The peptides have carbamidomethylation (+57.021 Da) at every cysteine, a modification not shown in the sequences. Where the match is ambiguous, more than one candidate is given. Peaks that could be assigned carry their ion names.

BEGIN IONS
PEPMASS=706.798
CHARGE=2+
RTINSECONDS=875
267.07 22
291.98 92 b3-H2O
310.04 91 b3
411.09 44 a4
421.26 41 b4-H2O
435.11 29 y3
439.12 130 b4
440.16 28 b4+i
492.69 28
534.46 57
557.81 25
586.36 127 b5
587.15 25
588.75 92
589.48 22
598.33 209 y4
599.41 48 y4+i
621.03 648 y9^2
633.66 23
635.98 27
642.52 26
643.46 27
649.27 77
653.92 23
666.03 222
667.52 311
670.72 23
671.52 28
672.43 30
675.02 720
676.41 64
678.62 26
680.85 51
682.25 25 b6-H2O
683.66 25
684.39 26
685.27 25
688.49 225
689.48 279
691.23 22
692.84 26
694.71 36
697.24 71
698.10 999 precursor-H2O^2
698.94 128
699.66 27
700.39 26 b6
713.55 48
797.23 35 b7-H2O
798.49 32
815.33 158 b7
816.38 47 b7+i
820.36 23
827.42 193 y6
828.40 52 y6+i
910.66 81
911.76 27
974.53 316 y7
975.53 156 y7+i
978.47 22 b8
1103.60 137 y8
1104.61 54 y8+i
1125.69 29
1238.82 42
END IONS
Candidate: GDHEFNDYM[Oxidation]IR [0.99]
Modifications: oxidation on M9
Calculated monoisotopic mass: 1411.5827 Da
Matched intensity: 54%
Cleavages seen: 7 of 10
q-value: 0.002
Protein: Cap-specific mRNA (nucleoside-2'-O-)-methyltransferase 1 (Cmtr1, Q9DBC3)
Protein positions: 487-497
Taxon: Mus musculus
Observed mass: 1411.581 Da
Order not fixed by the main ion series: G1-D2, M9-R11

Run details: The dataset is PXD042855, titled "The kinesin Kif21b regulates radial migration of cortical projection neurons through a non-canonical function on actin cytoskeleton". The sample originates from Mus musculus. The study examines how the kinesin Kif21b controls radial migration of cortical projection neurons, including a role on the actin cytoskeleton. Kif21b was immunoprecipitated from embryonic day 18 mouse cortex, alongside control IgG, to identify interacting proteins by LC-MS/MS. Runs fall into two acquisition batches. For digestion, trypsin was used. Acquisition: CID on Orbitrap Exploris 480. Fragment masses are of low resolution, good to about 0.5 m/z.